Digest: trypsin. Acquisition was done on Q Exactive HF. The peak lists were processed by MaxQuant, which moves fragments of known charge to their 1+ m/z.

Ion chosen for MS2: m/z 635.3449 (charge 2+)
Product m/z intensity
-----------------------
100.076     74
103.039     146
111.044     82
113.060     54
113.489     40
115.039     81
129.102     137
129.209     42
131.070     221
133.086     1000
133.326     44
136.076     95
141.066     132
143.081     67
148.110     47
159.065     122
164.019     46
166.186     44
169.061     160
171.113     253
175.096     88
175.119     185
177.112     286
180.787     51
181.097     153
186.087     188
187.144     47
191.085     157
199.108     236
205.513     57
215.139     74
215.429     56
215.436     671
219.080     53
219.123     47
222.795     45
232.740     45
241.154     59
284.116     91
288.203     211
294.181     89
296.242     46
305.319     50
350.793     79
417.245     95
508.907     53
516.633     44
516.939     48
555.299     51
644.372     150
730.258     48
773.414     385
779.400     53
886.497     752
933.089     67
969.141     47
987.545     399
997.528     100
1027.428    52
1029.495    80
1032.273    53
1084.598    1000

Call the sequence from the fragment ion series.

Converting the precursor at m/z 635.3449 (2+) to neutral mass gives 1268.675 Da.

y ladder from the C-terminus, baseline water + proton = 19.018:
y1 175.119: +156.101 = R
y2 288.203: +113.084 = L/I
y3 417.245: +129.042 = E
y5 644.372: +227.127 = perhaps A + R, or L/I + N, or Q + V (order unknown)
y6 773.414: +129.042 = E
y7 886.497: +113.083 = L/I
y8 987.545: +101.048 = T
y9 1084.598: +97.053 = P
How far from the last y ion to MH+? 185.08 = perhaps A + N, or G + Q (order unknown)

Reading, N- to C-terminus: [185.08]PTLE[227.127]ELR (unresolved stretches are given as masses). L = Leu or Ile.

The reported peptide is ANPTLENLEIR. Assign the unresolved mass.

185.08: AN, 185.080 by calculation
227.127: NL, 227.127 by calculation
Whole peptide: calculated 1268.672 Da, measured 1268.675.

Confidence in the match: almost certain, 99%
Peaks accounted for: y1 (175.12) | y2 (288.20) | y3 (417.25) | y5 (644.37) | y6 (773.41) | y7 (886.50) | y8 (987.55) | y9 (1084.60) | b2 (186.09) | b2-NH3 (169.06)